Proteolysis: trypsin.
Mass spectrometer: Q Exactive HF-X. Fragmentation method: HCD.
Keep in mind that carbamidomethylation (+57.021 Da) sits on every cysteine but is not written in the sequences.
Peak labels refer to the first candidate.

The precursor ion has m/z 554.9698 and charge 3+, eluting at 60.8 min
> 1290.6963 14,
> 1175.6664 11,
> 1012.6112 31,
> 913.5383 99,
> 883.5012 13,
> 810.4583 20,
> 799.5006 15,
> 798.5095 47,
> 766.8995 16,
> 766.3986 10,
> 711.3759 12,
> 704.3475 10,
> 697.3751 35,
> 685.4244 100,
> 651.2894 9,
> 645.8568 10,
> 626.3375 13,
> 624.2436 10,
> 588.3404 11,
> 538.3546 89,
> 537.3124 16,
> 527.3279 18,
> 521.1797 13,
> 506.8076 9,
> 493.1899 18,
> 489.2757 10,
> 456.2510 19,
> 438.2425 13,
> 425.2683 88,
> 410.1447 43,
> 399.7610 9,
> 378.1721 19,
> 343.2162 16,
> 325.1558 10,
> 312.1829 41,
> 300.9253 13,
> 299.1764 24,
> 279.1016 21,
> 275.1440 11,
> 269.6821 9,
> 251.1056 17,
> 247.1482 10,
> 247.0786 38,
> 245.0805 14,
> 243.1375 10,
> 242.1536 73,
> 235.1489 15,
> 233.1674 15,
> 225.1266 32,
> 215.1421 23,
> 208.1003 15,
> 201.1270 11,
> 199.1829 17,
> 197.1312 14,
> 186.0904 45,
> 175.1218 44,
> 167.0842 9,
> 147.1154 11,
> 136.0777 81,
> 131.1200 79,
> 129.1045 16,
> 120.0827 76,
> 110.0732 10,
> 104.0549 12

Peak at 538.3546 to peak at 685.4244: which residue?
The separation is 147.0698, consistent with phenylalanine (F) at residue mass 147.0684.

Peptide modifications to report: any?
Negative.

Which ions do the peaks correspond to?
- 104.0549: immonium M
- 110.0732: immonium H
- 120.0827: immonium F
- 136.0777: immonium Y
- 175.1218: y(1)
- 225.1266: b(2)-17
- 242.1536: b(2)
- 247.0786: int. MD
- 251.1056: int. DY-28
- 269.6821: y(4)^2
- 279.1016: int. DY
- 312.1829: y(2)
- 343.2162: y(5)^2
- 378.1721: int. DYV
- 399.7610: y(6)^2
- 410.1447: int. MDY
- 425.2683: y(3)
- 489.2757: int. DLFI
- 506.8076: y(8)^2
- 538.3546: y(4)
- 588.3404: y(9)^2
- 645.8568: y(10)^2
- 651.2894: b(5)
- 685.4244: y(5)
- 711.3759: y(11)^2
- 766.3986: y(12)-18^2
- 766.8995: y(12)-17^2
- 798.5095: y(6)
- 913.5383: y(7)
- 1012.6112: y(8)
- 1175.6664: y(9)
- 1290.6963: y(10)

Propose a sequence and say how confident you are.
1. LQMDYVDLFIIHR - 99%

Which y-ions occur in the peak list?
y1, y2, y3, y4, y5, y6, y7, y8, y9, y10 and y11.

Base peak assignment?
For m/z 685.4244, the assignment is y(5): the last 5 residues (FIIHR), charge 1+.

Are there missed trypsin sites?
It has none.

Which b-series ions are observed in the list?
b2 and b5.